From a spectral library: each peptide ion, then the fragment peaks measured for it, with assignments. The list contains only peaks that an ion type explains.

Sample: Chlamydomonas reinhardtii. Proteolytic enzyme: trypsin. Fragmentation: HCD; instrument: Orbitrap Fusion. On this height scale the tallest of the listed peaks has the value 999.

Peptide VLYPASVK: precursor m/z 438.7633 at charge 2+
<pre>
(129.102, 293) y1-H2O
(130.086, 148) y1-NH3
(136.076, 350) imm. Y
(147.113, 200) y1
(169.097, 92) int(PA)
(185.165, 699) a2
(213.160, 321) b2
(233.128, 45) int(YP-CO)
(238.118, 114) int(PAS-H2O)
(240.134, 44) int(ASV-H2O)
(246.181, 60) y2
(256.129, 62) int(PAS)
(258.145, 96) int(ASV)
(261.123, 63) int(YP)
(332.160, 42) int(YPA)
(333.213, 125) y3
(355.197, 62) int(PASV)
(404.250, 67) y4
(419.192, 78) int(YPAS)
(483.294, 52) y5-H2O
(501.303, 898) y5
(646.356, 114) y6-H2O
(664.366, 999) y6
(777.449, 252) y7
</pre>
P(correct): 99%